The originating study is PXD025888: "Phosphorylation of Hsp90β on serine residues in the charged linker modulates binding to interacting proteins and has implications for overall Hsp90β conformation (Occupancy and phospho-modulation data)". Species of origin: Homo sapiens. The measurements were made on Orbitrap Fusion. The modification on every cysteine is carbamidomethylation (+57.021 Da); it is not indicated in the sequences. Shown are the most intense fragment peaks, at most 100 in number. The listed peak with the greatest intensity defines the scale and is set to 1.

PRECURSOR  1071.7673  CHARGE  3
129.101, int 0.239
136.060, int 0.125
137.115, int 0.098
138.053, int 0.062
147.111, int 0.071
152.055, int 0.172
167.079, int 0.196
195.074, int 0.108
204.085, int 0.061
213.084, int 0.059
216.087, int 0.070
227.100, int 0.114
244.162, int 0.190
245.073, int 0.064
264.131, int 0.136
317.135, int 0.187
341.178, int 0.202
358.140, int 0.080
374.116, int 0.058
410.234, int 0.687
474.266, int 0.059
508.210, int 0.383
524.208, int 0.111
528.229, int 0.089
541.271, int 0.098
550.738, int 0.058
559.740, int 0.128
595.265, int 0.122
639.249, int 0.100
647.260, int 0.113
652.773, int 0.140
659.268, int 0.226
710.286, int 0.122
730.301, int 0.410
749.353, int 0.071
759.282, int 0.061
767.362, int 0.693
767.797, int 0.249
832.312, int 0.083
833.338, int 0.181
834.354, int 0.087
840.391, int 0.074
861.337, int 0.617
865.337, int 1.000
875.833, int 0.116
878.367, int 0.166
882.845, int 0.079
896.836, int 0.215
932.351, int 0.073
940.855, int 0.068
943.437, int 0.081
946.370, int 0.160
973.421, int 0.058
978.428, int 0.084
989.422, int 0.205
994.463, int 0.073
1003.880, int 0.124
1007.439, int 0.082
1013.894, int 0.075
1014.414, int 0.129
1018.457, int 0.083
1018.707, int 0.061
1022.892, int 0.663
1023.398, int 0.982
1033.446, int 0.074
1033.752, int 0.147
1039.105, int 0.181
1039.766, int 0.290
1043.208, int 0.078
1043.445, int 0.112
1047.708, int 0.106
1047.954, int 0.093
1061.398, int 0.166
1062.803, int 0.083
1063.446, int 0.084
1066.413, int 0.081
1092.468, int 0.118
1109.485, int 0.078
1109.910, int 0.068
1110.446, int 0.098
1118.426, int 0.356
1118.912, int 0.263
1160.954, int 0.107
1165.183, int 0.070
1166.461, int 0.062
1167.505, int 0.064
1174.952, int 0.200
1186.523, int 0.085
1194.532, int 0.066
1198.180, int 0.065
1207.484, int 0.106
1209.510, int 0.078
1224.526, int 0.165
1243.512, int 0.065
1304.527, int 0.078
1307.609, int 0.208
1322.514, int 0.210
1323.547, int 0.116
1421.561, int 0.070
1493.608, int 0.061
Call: RCPNMAMKEADDDEEVDDNIPEMPS(+79.97)PK
Match probability: 0.99
PTMs: phosphorylation on S25 | Calculated mass: 3212.2808 Da | Mass error: -0.2 ppm | Matched intensity: 58% | Cleavages seen: 22 of 26 | Organism: Homo sapiens | Observed mass: 3212.280 Da | Residues whose order the peaks leave open: R1-C2, P3-N4, P21-E22, P24-S25
Annotation:
ion	m/z
y1-H2O	129.10
y1	147.11
internal PE	227.10
y2	244.16
internal DE	245.07
b2	317.14
internal PEM	358.14
internal DEE	374.12
y4-H3PO4	410.23
y4	508.21
b4	528.23
y5-H3PO4	541.27
b9-H2O 2+	550.74
b9 2+	559.74
b10 2+	595.27
y5	639.25
b11 2+	652.77
b5	659.27
b12 2+	710.29
b6	730.30
b13-NH3 2+	759.28
y7-H3PO4	767.36
b13 2+	767.80
b14 2+	832.31
a7	833.34
a7 isotope	834.35
b7	861.34
y7	865.34
b15 2+	896.84
b16 2+	946.37
y8	978.43
b8	989.42
b17 2+	1003.88
parent-H3PO4 3+	1039.11
b18 2+	1061.40
y9	1092.47
b19-NH3 2+	1109.91
b19 2+	1118.43
b19 2+ isotope	1118.91
b20-NH3 2+	1166.46
b20 2+	1174.95
y10	1207.48
y11-H3PO4	1224.53
b11	1304.53
y11	1322.51
y12	1421.56